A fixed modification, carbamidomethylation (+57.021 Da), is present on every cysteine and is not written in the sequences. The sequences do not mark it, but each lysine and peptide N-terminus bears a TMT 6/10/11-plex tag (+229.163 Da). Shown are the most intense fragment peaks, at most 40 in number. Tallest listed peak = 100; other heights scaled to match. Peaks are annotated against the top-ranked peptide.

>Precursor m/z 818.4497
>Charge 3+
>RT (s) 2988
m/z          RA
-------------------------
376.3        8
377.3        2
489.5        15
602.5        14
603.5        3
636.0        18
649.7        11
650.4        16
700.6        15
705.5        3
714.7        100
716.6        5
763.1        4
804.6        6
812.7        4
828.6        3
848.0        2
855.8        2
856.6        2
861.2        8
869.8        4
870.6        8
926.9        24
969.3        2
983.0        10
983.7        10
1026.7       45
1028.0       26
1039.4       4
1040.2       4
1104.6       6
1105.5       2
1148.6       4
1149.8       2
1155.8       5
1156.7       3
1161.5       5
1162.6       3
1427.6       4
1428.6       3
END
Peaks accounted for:
| m/z | ion |
|---|---|
| 376.3 | y(1) |
| 489.5 | y(2) |
| 602.5 | y(3) |
| 828.6 | y(5) |
| 1026.7 | y(7) |
| 1155.8 | y(8) |
| 377.3 | b(1) |
| 1104.6 | b(6) |
| 1161.5 | b(7) |
| 649.7 | b(8)++ |
| 1427.6 | b(9) |
| 714.7 | b(9)++ |
| 763.1 | b(10)++ |
| 869.8 | b(12)++ |
| 926.9 | b(13)++ |
| 983.0 | b(14)++ |
| 812.7 | prec-H2O+++ |
| 603.5 | y(3) isotope |
| 1105.5 | b(6) isotope |
| 1156.7 | y(8) isotope |
| 1162.6 | b(7) isotope |
| 1428.6 | b(9) isotope |
Suggested sequence: FYFQCEGHEPTLLLIK
Probability correct: 0.99
Runners-up: none
PTMs: only the fixed ones | Mass error: +1.7 ppm | Matched intensity: 67% | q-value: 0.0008 | Residues whose order the peaks leave open: Y2-E6

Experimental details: Source organism: Homo sapiens. Experimental condition: material: cell line lysate. enzyme=trypsin. Setup: Orbitrap Fusion, CID. Fragment m/z values are accurate only to about 0.5.